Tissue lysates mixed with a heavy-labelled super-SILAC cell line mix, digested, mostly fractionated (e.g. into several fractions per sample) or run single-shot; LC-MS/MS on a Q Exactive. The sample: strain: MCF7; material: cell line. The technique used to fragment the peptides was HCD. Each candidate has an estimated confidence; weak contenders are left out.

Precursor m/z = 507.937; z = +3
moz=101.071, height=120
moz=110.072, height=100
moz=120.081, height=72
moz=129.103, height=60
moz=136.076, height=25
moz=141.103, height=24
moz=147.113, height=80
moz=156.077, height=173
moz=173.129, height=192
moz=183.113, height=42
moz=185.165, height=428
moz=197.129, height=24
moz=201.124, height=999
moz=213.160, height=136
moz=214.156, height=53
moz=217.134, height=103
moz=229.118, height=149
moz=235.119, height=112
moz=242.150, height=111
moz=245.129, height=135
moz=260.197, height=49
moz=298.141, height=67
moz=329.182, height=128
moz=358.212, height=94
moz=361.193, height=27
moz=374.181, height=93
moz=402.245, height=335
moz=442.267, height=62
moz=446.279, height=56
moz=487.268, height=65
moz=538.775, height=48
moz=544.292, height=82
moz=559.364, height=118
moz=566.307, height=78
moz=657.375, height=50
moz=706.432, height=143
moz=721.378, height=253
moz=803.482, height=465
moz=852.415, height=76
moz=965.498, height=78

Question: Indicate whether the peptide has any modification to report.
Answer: No modifications to list.

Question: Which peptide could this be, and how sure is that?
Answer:
1. DLSLQLMPHIFAH [high]

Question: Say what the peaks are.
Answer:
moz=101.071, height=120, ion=immonium Q
moz=110.072, height=100, ion=immonium H
moz=120.081, height=72, ion=immonium F
moz=129.103, height=60, ion=unassigned
moz=136.076, height=25, ion=unassigned
moz=141.103, height=24, ion=unassigned
moz=147.113, height=80, ion=unassigned
moz=156.077, height=173, ion=y1
moz=173.129, height=192, ion=unassigned
moz=183.113, height=42, ion=unassigned
moz=185.165, height=428, ion=unassigned
moz=197.129, height=24, ion=unassigned
moz=201.124, height=999, ion=a2
moz=213.160, height=136, ion=unassigned
moz=214.156, height=53, ion=int LQ-CO
moz=217.134, height=103, ion=unassigned
moz=229.118, height=149, ion=b2
moz=235.119, height=112, ion=int PH
moz=242.150, height=111, ion=int LQ
moz=245.129, height=135, ion=unassigned
moz=260.197, height=49, ion=unassigned
moz=298.141, height=67, ion=b3-H2O
moz=329.182, height=128, ion=int SLQ
moz=358.212, height=94, ion=unassigned
moz=361.193, height=27, ion=y6^2+
moz=374.181, height=93, ion=y3
moz=402.245, height=335, ion=unassigned
moz=442.267, height=62, ion=int LSLQ
moz=446.279, height=56, ion=unassigned
moz=487.268, height=65, ion=y4
moz=538.775, height=48, ion=y9-NH3^2+
moz=544.292, height=82, ion=unassigned
moz=559.364, height=118, ion=unassigned
moz=566.307, height=78, ion=int PHIFA
moz=657.375, height=50, ion=unassigned
moz=706.432, height=143, ion=unassigned
moz=721.378, height=253, ion=y6
moz=803.482, height=465, ion=unassigned
moz=852.415, height=76, ion=y7
moz=965.498, height=78, ion=y8

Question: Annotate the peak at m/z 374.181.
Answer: The peak at m/z 374.181 comes from y3, that is, the last 3 residues (FAH), charge 1+.